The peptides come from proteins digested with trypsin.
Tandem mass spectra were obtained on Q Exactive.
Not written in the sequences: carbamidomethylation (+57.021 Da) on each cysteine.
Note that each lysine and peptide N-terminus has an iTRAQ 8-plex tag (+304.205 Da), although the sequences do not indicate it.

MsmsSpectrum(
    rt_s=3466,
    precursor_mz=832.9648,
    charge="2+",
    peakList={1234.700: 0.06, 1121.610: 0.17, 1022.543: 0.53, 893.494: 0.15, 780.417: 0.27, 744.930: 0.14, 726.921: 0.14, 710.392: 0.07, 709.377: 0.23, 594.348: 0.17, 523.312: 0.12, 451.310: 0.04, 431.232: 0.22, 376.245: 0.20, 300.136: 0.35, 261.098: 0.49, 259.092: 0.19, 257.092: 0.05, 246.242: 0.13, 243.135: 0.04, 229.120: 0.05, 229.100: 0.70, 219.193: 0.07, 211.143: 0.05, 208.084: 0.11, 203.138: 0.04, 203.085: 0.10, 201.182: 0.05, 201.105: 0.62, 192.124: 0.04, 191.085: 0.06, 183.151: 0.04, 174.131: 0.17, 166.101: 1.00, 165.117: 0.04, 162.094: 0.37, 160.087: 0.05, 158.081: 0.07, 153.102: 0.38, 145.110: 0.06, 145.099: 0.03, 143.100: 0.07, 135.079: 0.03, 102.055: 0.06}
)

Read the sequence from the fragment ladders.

Precursor m/z = 832.9648, charge = 2+, neutral mass = 1663.915 Da.

b ladder, starting at 1.007 for a proton, read from the N-terminus:
b1 376.245: +375.238 = A with the terminal +304.21
b2 523.312: +147.067 = F
b3 594.348: +71.036 = A
b4 709.377: +115.029 = D
b5 780.417: +71.040 = A
b6 893.494: +113.077 = L/I
b7 1022.543: +129.049 = E
b8 1121.610: +99.067 = V
b9 1234.700: +113.090 = L/I
From: last b ion; to: whole peptide (MH+ - H2O); difference: 412.21 = a gap, not read here

These singly charged ions give only part of the sequence: AFADALEVL<gap 412.21>. Each L may be isoleucine.

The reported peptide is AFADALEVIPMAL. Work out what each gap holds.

412.21 Da is PMAL, whose residues add up to 412.214.
The peptide's calculated mass is 1663.916 Da.

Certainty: firm
Peak annotations: 1022.543 (b7) | 300.136 (internal PMA) | 780.417 (b5) | 709.377 (b4) | 431.232 (y4) | 376.245 (b1) | 594.348 (b3) | 1121.610 (b8) | 893.494 (b6) | 523.312 (b2) | 102.055 (imm(E)) | 1234.700 (b9) | 203.138 (y2)